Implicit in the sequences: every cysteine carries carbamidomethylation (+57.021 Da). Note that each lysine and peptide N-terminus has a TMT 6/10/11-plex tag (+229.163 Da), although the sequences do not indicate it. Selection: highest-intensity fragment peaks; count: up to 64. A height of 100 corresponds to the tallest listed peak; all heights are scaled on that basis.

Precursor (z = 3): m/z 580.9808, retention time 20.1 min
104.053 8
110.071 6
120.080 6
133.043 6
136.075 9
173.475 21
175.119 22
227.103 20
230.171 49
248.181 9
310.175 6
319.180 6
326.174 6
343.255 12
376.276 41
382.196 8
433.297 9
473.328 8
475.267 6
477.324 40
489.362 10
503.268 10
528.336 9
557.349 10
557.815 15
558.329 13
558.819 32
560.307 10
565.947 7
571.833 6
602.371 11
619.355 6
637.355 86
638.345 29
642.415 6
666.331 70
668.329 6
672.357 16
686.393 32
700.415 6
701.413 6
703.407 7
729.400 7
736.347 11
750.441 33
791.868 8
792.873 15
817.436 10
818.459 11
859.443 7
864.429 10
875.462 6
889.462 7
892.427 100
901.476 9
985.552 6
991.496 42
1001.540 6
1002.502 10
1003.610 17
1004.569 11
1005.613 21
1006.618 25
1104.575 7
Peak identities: 376.276 is y1; 477.324 is y2; 637.355 is y3; 319.180 is y3²⁺; 750.441 is y4; 503.268 is b3; 666.331 is b4; 892.427 is b6; 991.496 is b7; 1104.575 is b8; 310.175 is y3-H2O²⁺; 475.267 is a3; 864.429 is a6; 227.103 is int PE; 326.174 is int PEV; 133.043 is immonium C(cam); 136.075 is immonium Y; 230.171 is tag ion
Sequence: SEGYPEVICTK (prob. 0.99)
Mods: only the fixed ones; Formula: C71[13C]8H127N15[15N]2O24S; Calculated mass: 1739.9170 Da; Precursor error: +2.1 ppm; Cleavages seen: 7 of 10; Protein: ribose-phosphate diphosphokinase (CHLRE_09g394550v5, A0A2K3DD97); Location: 223-233; Measured neutral mass: 1739.921 Da

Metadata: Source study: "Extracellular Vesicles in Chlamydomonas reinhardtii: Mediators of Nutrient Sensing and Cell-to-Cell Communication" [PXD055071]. Taxonomy: Chlamydomonas reinhardtii. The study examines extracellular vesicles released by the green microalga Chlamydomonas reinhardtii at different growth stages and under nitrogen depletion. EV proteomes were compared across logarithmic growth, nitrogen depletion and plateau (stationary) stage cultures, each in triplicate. Sample details: material: extracellular vesicles from culture medium. The protease used was trypsin. Fragment spectra were generated by HCD and measured on Orbitrap Fusion.